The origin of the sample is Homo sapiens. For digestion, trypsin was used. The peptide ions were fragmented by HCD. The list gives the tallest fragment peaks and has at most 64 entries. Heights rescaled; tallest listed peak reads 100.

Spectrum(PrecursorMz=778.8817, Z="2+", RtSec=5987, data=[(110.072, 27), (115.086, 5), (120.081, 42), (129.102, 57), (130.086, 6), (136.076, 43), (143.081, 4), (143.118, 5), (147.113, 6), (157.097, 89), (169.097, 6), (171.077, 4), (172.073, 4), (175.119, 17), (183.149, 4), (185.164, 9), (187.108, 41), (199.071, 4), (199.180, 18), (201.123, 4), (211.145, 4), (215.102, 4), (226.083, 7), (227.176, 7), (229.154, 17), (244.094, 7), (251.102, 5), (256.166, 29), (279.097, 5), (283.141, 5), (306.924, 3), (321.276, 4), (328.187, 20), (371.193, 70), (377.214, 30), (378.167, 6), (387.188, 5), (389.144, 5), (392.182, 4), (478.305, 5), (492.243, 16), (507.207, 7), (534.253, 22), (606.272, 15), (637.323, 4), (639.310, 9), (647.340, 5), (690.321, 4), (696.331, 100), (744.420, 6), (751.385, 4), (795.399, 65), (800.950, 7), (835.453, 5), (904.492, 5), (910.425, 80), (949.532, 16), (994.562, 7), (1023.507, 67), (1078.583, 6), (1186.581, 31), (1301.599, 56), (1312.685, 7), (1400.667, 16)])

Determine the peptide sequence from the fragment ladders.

Precursor record: m/z 778.8817 | charge 2+ | neutral mass 1555.749 Da.

y ladder, read from the C-terminal end, beginning with water plus a proton (19.018):
y1 175.119: +156.101 = R
y3 377.214: +202.095 = a gap consistent with A + M, or T + T
y4 492.243: +115.029 = D
y5 639.310: +147.067 = F
y6 696.331: +57.021 = G
y7 795.399: +99.068 = V
y8 910.425: +115.026 = D
y9 1023.507: +113.082 = L/I
y10 1186.581: +163.074 = Y
y11 1301.599: +115.018 = D
y12 1400.667: +99.068 = V
Subtract the last y ion from the whole peptide (MH+): 156.09 = a gap consistent with R, or G + V

The b series is read from the N-terminus and starts from a proton (1.007):
b ion 157.097: +156.090 = a gap consistent with R, or G + V
b ion 256.166: +99.069 = V
b ion 371.193: +115.027 = D
b ion 534.253: +163.060 = Y
b ion 647.340: +113.087 = L/I

So far the sequence reads [gap 156.090]VDYLDVGFD[gap 202.095]R, with masses in place of the unread parts. L stands for leucine or isoleucine, which have the same mass.

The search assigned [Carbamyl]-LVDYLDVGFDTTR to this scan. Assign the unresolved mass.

- [Carbamyl]-L: calculated 156.090, observed 156.090
- TT: calculated 202.095, observed 202.095
Whole peptide: calculated 1555.752 Da, measured 1555.749.

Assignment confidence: confident, 99%
Interpreted peaks: 175.119 = y1 | 377.214 = y3 | 492.243 = y4 | 639.310 = y5 | 696.331 = y6 | 795.399 = y7 | 910.425 = y8 | 1023.507 = y9 | 1186.581 = y10 | 1301.599 = y11 | 1400.667 = y12 | 157.097 = b1 | 256.166 = b2 | 371.193 = b3 | 534.253 = b4 | 647.340 = b5 | 129.102 = a1 | 187.108 = internal VD-CO | 215.102 = internal VD | 251.102 = internal DY-CO | 279.097 = internal DY | 328.187 = internal LDV | 378.167 = internal VDY | 392.182 = internal DYL | 507.207 = internal DYLD | 120.081 = imm. F | 136.076 = imm. Y